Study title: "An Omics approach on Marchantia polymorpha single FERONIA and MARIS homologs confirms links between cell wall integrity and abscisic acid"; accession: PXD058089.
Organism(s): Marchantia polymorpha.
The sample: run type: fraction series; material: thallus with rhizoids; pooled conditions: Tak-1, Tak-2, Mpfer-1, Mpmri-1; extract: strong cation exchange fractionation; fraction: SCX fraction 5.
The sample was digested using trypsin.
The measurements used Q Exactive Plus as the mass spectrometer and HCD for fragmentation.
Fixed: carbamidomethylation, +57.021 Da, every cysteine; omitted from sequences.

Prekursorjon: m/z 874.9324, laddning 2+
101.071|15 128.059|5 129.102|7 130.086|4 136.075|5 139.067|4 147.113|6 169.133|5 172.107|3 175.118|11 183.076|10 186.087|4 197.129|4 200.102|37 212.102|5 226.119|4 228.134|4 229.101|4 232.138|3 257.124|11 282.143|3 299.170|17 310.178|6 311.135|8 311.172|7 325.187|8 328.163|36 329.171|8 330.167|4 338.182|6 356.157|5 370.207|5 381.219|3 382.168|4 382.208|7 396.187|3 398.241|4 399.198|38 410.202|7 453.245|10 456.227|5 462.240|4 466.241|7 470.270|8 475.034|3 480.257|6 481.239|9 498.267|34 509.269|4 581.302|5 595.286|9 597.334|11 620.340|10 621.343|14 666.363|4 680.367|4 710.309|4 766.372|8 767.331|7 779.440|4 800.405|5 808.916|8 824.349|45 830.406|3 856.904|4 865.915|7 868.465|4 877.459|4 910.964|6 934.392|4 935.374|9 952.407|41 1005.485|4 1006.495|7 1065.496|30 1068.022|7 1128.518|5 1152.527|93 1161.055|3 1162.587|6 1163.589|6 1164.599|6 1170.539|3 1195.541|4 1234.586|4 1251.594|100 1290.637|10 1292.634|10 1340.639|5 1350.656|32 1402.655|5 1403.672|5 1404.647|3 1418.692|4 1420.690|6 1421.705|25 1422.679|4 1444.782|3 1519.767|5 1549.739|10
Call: AQQAVVSLQGGDEQYR, 99%
Elemental formula: C73H117N23O27
Calculated monoisotopic mass: 1747.8489 Da
Matched intensity: 66%
Backbone bonds with an ion: 14 of 15
From protein: arginine--tRNA ligase (AXG93_3459s1170, A0A176W4C6)
Residues: 319-334
Taxon: Marchantia polymorpha
Order not shown by the fragments: A1-Q2
Peak labels: 101.071 -> imm Q | 136.075 -> imm Y | 172.107 -> a2+ | 175.118 -> y1+ | 183.076 -> b2-NH3+ | 186.087 -> QG internal | 200.102 -> b2+ | 257.124 -> QQ internal | 299.170 -> QAV internal | 311.135 -> b3-NH3+ | 328.163 -> b3+ | 338.182 -> y2+ | 382.168 -> b4-NH3+ | 398.241 -> QAVV internal | 399.198 -> b4+ | 466.241 -> y3+ | 470.270 -> a5+ | 480.257 -> b5-H2O+ | 481.239 -> b5-NH3+ | 498.267 -> b5+ | 595.286 -> y4+ | 597.334 -> b6+ | 710.309 -> y5+ | 766.372 -> y14-H2O++ | 767.331 -> y6+ | 779.440 -> b8-H2O+ | 824.349 -> y7+ | 830.406 -> y15-H2O++ | 934.392 -> y8-H2O+ | 952.407 -> y8+ | 1065.496 -> y9+ | 1152.527 -> y10+ | 1251.594 -> y11+ | 1350.656 -> y12+ | 1421.705 -> y13+